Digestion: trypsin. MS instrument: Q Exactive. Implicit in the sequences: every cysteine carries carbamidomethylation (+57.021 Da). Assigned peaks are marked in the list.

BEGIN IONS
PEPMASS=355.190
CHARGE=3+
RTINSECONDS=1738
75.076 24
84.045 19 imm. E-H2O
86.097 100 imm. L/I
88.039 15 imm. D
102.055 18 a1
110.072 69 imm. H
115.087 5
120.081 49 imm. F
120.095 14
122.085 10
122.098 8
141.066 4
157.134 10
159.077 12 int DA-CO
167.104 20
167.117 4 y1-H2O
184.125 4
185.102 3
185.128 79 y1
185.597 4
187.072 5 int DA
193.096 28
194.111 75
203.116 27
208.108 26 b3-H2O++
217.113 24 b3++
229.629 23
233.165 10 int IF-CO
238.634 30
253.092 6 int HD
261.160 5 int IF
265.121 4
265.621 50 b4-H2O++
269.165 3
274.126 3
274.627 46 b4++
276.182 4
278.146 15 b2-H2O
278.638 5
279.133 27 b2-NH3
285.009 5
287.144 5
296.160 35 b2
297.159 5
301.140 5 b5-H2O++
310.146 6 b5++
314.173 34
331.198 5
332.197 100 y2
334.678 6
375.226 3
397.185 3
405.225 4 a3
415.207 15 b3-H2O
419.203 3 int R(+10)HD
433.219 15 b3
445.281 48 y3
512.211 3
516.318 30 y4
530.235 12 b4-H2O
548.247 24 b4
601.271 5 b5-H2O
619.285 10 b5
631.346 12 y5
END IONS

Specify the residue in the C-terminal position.
Arginine (R).

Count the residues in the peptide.
It has 8 residues.

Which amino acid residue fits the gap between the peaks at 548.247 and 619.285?
Taking the difference yields 71.038, in agreement with alanine (A), residue mass 71.037.

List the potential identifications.
ER(+10)HDAIFR(+10) [very high]

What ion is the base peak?
m/z 332.197 represents y2, namely the last 2 residues (FR), charge 1+.

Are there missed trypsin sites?
Count: 0.

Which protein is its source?
Eukaryotic translation initiation factor 4 gamma 2 (EIF4G2, P78344), residues 72 to 79.

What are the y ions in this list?
y1, y2, y3, y4 and y5.